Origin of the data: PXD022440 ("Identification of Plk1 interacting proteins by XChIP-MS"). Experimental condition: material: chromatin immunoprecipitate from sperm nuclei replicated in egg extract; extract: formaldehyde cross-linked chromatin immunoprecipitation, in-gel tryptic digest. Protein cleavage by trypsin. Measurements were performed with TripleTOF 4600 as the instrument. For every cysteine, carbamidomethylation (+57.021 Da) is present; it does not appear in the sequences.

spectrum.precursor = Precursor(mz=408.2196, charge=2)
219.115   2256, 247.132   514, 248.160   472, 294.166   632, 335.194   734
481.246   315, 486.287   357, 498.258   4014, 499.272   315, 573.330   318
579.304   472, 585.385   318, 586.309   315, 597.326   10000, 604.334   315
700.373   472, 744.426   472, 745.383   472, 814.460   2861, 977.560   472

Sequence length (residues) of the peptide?
7 residues long.

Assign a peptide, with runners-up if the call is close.
AFVYSTK
Confidence: confident, 99%

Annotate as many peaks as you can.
[(219.115, "b2+"), (248.160, "y2+"), (335.194, "y3+"), (481.246, "b4+"), (498.258, "y4+"), (597.326, "y5+")]